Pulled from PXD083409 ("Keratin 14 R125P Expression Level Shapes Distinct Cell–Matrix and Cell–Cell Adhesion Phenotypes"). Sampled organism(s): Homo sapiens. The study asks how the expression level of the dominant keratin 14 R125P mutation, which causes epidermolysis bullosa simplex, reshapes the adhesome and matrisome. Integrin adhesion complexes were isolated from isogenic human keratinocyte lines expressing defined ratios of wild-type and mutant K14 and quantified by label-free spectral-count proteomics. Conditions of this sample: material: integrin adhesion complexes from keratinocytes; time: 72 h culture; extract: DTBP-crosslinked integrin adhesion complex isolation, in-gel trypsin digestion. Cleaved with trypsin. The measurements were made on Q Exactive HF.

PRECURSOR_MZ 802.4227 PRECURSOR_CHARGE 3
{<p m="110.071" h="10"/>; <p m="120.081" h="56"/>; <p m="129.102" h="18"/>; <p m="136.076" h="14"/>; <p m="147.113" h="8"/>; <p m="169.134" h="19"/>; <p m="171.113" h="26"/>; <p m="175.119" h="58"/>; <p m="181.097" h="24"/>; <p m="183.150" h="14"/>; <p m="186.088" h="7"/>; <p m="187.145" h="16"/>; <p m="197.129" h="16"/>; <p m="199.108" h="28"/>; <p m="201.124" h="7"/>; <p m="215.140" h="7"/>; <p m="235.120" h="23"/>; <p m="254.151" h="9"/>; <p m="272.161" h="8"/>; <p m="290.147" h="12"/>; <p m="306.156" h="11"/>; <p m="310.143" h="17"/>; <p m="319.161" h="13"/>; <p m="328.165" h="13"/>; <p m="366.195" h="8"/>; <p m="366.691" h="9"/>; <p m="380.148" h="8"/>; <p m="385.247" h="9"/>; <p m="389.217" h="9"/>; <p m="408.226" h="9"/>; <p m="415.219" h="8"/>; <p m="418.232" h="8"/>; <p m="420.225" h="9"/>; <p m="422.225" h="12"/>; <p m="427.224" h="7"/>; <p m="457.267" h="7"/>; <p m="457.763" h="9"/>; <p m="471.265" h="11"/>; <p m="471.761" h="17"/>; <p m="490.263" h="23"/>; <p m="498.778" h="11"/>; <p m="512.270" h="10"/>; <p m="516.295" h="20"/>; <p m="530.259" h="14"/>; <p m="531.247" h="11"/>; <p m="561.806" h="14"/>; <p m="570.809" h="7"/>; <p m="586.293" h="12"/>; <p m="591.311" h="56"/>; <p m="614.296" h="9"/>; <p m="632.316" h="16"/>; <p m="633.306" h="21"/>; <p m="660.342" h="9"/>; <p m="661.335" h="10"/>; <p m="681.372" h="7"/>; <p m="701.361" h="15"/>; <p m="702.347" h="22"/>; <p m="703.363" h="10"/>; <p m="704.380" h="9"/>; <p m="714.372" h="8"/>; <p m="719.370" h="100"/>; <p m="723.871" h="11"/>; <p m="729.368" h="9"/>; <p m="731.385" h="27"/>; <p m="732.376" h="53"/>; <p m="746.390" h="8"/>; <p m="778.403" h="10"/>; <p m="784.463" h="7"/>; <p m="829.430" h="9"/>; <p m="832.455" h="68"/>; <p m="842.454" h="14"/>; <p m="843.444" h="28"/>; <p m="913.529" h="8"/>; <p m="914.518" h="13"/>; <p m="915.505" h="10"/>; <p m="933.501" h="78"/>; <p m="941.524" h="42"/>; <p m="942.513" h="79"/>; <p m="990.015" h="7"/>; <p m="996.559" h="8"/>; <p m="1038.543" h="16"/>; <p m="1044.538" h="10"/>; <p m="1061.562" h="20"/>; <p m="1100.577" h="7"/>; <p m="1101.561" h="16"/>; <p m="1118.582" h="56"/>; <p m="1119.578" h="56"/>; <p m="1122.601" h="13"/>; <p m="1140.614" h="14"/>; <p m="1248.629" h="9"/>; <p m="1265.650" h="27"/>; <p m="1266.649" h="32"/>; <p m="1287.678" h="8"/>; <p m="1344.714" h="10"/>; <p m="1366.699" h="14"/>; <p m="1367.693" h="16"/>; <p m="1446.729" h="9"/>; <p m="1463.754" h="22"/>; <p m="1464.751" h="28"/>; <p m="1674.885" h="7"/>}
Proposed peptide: VPTQ[Deamidated]PHAPIPTFGQTIQTTVDR, more likely than not
Measured neutral mass: 2404.246 Da
Peak identities: y1 175.119; y2 290.147; y3 389.217; y4 490.263; y5 591.311; y6 719.370; y7 832.455; y8 933.501; y9 1061.562; y10 1118.582; y11 1265.650; y12 1366.699; y13 1463.754; y18²⁺ 990.015; y19³⁺ 703.363; b2 197.129; b4 427.224; b6 661.335; b7 732.376; b7²⁺ 366.691; b8 829.430; b8²⁺ 415.219; b9 942.513; b9²⁺ 471.761; b11 1140.614; b11²⁺ 570.809; b12 1287.678; b13 1344.714; y6-H2O 701.361; y6-NH3 702.347; y8-H2O 915.505; y9-NH3 1044.538; y10-H2O 1100.577; y10-NH3 1101.561; y11-NH3 1248.629; y13-NH3 1446.729; y13-NH3²⁺ 723.871; b11-H2O 1122.601; b11-H2O²⁺ 561.806; b15-H2O²⁺ 778.403; a2 169.134; a7 704.380; a9 914.518; internal-PT-CO 171.113; internal-PT-H2O 181.097; internal-GQ 186.088; internal-TI-CO 187.145; internal-PT 199.108; internal-TV 201.124; internal-TI 215.140; internal-PH 235.120; internal-PHA 306.156; internal-PHAPI 516.295; internal-PTQ[Deamidated]PHA 633.306; immonium H 110.071; immonium F 120.081; y10 iso1 1119.578; y11 iso1 1266.649; y12 iso1 1367.693; y13 iso1 1464.751